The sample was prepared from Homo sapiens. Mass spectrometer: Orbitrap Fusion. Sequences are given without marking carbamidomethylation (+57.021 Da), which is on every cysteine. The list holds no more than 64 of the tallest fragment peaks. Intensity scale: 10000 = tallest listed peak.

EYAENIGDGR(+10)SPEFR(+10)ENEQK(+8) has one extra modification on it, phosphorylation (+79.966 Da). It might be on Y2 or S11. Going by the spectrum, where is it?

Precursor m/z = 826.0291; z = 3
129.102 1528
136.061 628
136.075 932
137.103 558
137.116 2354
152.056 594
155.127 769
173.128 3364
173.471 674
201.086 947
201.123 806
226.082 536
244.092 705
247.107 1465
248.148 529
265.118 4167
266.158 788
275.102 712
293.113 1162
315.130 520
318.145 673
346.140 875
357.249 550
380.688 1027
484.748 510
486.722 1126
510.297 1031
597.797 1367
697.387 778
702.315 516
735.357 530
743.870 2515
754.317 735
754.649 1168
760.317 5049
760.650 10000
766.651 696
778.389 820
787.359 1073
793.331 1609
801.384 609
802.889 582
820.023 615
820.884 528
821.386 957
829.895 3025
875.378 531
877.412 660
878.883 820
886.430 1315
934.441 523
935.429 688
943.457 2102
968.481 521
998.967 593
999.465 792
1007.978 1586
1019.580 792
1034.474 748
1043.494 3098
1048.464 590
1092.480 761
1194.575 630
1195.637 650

The modification must be on S11, not on Y2, to fit b2 at 293.113, y14^2+ at 878.883 and y18^2+ at 1092.480. S11 carries the modification: EYAENIGDGR(+10)S(ph)PEFR(+10)ENEQK(+8).

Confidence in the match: 99%
Fragment annotation: b7-NH3 at 760.317, a2 at 265.118, y18-H3PO4^2+ at 1043.494, y14-H3PO4^2+ at 829.895, y12-H3PO4^2+ at 743.870, y1-H2O at 137.116, y16-H3PO4^2+ at 943.457, y17-H3PO4^2+ at 1007.978, y9^2+ at 597.797, y15-H3PO4^2+ at 886.430, b2 at 293.113, internal AE at 201.086, immonium Y at 136.075, b3-H2O at 346.140, y14^2+ at 878.883, y2-NH3 at 266.158, y1 at 155.127, y18^2+ at 1092.480, b2-H2O at 275.102, internal EN at 244.092, y15^2+ at 935.429, y9 at 1194.575, p-H2O^3+ at 820.023, y13-H3PO4^2+ at 801.384, b18-H3PO4^2+ at 1048.464, internal EN-H2O at 226.082, y7 at 968.481, internal AEN at 315.130, b6-H2O at 702.315, y7^2+ at 484.748